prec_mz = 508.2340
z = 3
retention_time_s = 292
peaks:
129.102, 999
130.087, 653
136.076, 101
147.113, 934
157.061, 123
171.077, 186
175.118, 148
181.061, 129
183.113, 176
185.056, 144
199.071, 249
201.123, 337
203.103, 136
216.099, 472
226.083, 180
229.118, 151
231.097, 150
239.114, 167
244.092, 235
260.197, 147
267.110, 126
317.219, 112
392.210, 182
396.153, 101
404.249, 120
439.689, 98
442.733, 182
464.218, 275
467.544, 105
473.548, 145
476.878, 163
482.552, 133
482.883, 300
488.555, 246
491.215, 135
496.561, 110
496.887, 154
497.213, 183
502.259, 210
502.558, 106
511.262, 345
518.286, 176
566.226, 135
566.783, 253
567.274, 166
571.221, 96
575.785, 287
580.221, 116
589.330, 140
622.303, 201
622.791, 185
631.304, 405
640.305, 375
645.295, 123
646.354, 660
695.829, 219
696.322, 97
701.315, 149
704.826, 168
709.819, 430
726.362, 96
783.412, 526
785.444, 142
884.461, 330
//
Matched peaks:
- 129.102: y1-H2O+
- 130.087: y1-NH3+
- 147.113: y1+
- 216.099: a2+
- 226.083: b2-H2O+
- 239.114: int HT
- 244.092: b2+
- 260.197: y2+
- 267.110: int EH
- 317.219: y3+
- 392.210: y8++
- 396.153: int EEH
- 404.249: y4+
- 442.733: y9++
- 502.259: y10-H2O++
- 502.558: p-NH3+++
- 511.262: y10++
- 566.783: y11-H2O++
- 567.274: y11-NH3++
- 575.785: y11++
- 589.330: y6+
- 631.304: y12-H2O++
- 640.305: y12++
- 646.354: y7+
- 695.829: y13-H2O++
- 696.322: y13-NH3++
- 704.826: y13++
- 783.412: y8+
- 884.461: y9+
Shortlist:
1) NEEEHTHGANSGLK 0.99
Modifications: none; Molecular formula: C61H95N21O25; Explained intensity: 60%; Cleavages seen: 12 of 13; Residues the ladder does not order: A9-N10

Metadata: The biological material was derived from Arabidopsis thaliana. For digestion, trypsin was used. Recorded with HCD fragmentation (instrument: Orbitrap Exploris 480).